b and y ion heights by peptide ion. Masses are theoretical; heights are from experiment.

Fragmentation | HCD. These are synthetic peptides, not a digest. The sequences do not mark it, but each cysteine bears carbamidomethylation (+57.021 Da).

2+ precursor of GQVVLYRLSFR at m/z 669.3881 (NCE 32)
175.119: 77 [y1] / 186.087: 100 [b2] / 285.156: 69 [b3] / 322.187: 6 [y2] /
384.224: 16 [b4] / 409.219: 9 [y3] / 421.238: 5 [y6 2+] / 497.308: 5 [b5] /
522.303: 15 [y4] / 527.314: 10 [y8 2+] / 576.848: 14 [y9 2+] / 816.473: 9 [b7] /
841.468: 4 [y6] / 929.557: 4 [b8] / 954.552: 12 [y7] / 1016.589: 5 [b9] /
1053.620: 5 [y8] / 1163.657: 21 [b10]

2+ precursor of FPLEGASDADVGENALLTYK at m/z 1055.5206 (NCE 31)
147.113: 32 [y1] / 245.128: 100 [b2] / 310.176: 58 [y2] / 358.213: 43 [b3] /
411.224: 87 [y3] / 487.255: 67 [b4] / 524.308: 70 [y4] / 544.277: 13 [b5] /
615.314: 22 [b6] / 637.392: 33 [y5] / 702.346: 9 [b7] / 708.429: 25 [y6] /
817.373: 22 [b8] / 822.472: 29 [y7] / 888.410: 11 [b9] / 951.515: 13 [y8] /
981.986: 40 [y19 2+] / 1003.437: 52 [b10] / 1008.536: 88 [y9] / 1102.505: 31 [b11] /
1107.604: 56 [y10] / 1159.527: 10 [b12] / 1222.631: 35 [y11] / 1288.569: 17 [b13] /
1293.668: 46 [y12] / 1402.612: 5 [b14] / 1408.695: 33 [y13] / 1473.649: 17 [b15] /
1495.728: 70 [y14] / 1566.765: 18 [y15] / 1586.733: 5 [b16] / 1623.786: 67 [y16] /
1752.829: 36 [y17] / 1865.913: 22 [y18]

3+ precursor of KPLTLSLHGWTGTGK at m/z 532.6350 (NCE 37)
147.113: 83 [y1] / 204.134: 44 [y2] / 226.155: 21 [b2] / 362.203: 26 [y4] /
422.209: 46 [y8 2+] / 463.251: 32 [y5] / 578.809: 13 [y11 2+] / 629.333: 33 [y12 2+] /
640.403: 15 [b6] / 649.330: 30 [y6] / 685.875: 31 [y13 2+] / 706.352: 100 [y7] /
734.401: 26 [y14 2+] / 753.487: 21 [b7] / 843.411: 58 [y8] / 956.495: 19 [y9] /
1043.527: 30 [y10] / 1156.611: 15 [y11] / 1257.659: 22 [y12]

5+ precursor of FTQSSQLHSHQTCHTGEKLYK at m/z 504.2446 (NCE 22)
147.113: 2 [y1] / 249.123: 38 [b2] / 377.182: 1 [b3] / 419.737: 4 [y7 2+] /
427.871: 1 [b11 3+] / 455.559: 4 [y11 3+] / 465.227: 3 [b8 2+] / 501.245: 93 [y12 3+] /
530.256: 3 [y13 3+] / 568.282: 100 [y9 2+] / 575.942: 8 [y14 3+] / 577.273: 4 [b10 2+] /
613.273: 2 [b16 3+] / 613.637: 9 [y15 3+] / 618.806: 4 [y10 2+] / 656.323: 3 [y16 3+] /
679.305: 2 [b6] / 685.334: 7 [y17 3+] / 714.345: 28 [y18 3+] / 838.467: 2 [y7]

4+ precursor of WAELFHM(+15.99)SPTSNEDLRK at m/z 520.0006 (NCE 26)
147.113: 7 [y1] / 208.653: 3 [y3 2+] / 258.124: 10 [b2] / 266.166: 2 [y4 2+] /
416.298: 4 [y3] / 431.225: 4 [y7 2+] / 477.561: 2 [y12 3+] / 500.250: 15 [b4] /
526.584: 14 [y13 3+] / 530.275: 11 [y9 2+] / 531.325: 15 [y4] / 564.279: 18 [y14 3+] /
573.791: 10 [y10 2+] / 607.293: 44 [y15 3+] / 630.972: 100 [y16 3+] / 647.309: 17 [y11 2+] /
647.319: 17 [b5] / 660.367: 16 [y5] / 715.838: 14 [y12 2+] / 774.410: 4 [y6] /
789.372: 9 [y13 2+] / 861.442: 9 [y7]

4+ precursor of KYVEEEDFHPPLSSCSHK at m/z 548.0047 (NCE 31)
147.113: 38 [y1] / 266.121: 7 [y4 2+] / 284.172: 11 [y2] / 292.166: 6 [b2] /
309.637: 16 [y5 2+] / 338.168: 6 [y9 3+] / 353.153: 10 [y6 2+] / 371.204: 18 [y3] /
383.854: 9 [y10 3+] / 391.234: 18 [b3] / 432.877: 10 [y11 3+] / 458.221: 16 [y8 2+] /
506.748: 100 [y9 2+] / 520.277: 23 [b4] / 531.234: 34 [y4] / 575.277: 24 [y10 2+] /
589.262: 49 [b9 2+] / 600.262: 4 [y15 3+] / 618.266: 45 [y5] / 637.788: 42 [b10 2+] /
648.811: 12 [y11 2+] / 649.319: 36 [b5] / 681.635: 4 [b17 3+] / 686.314: 18 [b11 2+] /
687.639: 6 [y17 3+] / 705.298: 59 [y6] / 742.856: 18 [b12 2+] / 770.846: 21 [y13 2+] /
778.362: 11 [b6] / 786.372: 7 [b13 2+] / 818.383: 9 [y7] / 835.367: 24 [y14 2+] /
893.389: 22 [b7] / 899.889: 25 [y15 2+] / 915.435: 14 [y8] / 1012.488: 44 [y9] /
1040.457: 17 [b8] / 1177.516: 12 [b9]

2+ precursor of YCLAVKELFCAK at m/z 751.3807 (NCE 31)
147.113: 73 [y1] / 218.150: 33 [y2] / 324.101: 100 [b2] / 378.181: 18 [y3] /
437.185: 42 [b3] / 508.222: 38 [b4] / 525.249: 16 [y4] / 589.834: 26 [y10 2+] /
638.333: 19 [y5] / 669.849: 67 [y11 2+] / 678.328: 15 [b11 2+] / 767.376: 42 [y6] /
895.471: 77 [y7] / 994.539: 64 [y8] / 1065.576: 81 [y9] / 1124.581: 13 [b9] /
1178.660: 66 [y10]

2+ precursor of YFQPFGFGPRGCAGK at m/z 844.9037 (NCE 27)
147.113: 3 [y1] / 204.134: 2 [y2] / 311.139: 22 [b2] / 439.198: 21 [b3] /
599.296: 3 [b10 2+] / 625.809: 68 [y12 2+] / 689.838: 25 [y13 2+] / 763.372: 8 [y14 2+] /
802.399: 17 [y8] / 887.409: 4 [b7] / 949.467: 4 [y9] / 1006.489: 11 [y10] /
1153.557: 3 [y11] / 1250.610: 100 [y12] / 1378.668: 3 [y13]

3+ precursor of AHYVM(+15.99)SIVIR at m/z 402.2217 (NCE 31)
175.119: 27 [y1] / 194.139: 1 [y3 2+] / 209.103: 23 [b2] / 288.203: 20 [y2] /
309.639: 5 [b5 2+] / 353.155: 2 [b6 2+] / 372.167: 36 [b3] / 387.271: 100 [y3] /
471.235: 32 [b4] / 500.355: 10 [y4] / 587.388: 18 [y5] / 618.270: 10 [b5] /
705.302: 8 [b6] / 734.423: 1 [y6]